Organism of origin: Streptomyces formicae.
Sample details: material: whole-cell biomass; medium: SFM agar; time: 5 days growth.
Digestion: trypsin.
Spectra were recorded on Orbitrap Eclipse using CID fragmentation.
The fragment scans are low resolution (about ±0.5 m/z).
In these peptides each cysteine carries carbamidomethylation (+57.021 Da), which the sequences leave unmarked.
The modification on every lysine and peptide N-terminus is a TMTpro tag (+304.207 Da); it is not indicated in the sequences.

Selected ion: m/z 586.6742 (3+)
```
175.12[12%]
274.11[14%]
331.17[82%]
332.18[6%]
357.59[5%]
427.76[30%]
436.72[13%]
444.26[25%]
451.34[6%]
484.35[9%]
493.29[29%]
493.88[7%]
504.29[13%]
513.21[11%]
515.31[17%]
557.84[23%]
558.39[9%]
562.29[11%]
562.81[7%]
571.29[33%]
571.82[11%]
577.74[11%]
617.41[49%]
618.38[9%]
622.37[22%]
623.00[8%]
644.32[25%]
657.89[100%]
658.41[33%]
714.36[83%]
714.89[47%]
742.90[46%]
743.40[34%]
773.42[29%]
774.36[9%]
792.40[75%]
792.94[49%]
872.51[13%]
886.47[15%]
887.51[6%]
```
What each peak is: 175.12: y1 | 274.11: y2 | 331.17: y3 | 436.72: b6 2+ | 444.26: y4 | 484.35: b7-H2O 2+ | 493.29: b7 2+ | 504.29: b2 | 515.31: y5 | 557.84: b8 2+ | 562.29: y11-H2O 2+ | 571.29: y11 2+ | 617.41: b3 | 618.38: b3 isotope | 622.37: b9 2+ | 644.32: y6 | 657.89: b10 2+ | 714.89: b11 2+ | 742.90: b12 2+ | 773.42: y7 | 774.36: y7 isotope | 792.40: b13 2+ | 872.51: b6 | 886.47: y8 | 887.51: y8 isotope
Interpretation: AQLPSALEEALGVR
Estimated confidence: 0.99
Chemical formula: C71[13C]7H133N19[15N]2O24
Precursor error: -0.0 ppm
Share of listed intensity explained: 70%
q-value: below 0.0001
Protein match: N-acetylglucosamine kinase of eukaryotic type (KY5_0968, A0A291Q3B5)
Precursor neutral mass: 1757.001 Da
Residues whose order the peaks leave open: A1-Q2, P4-A6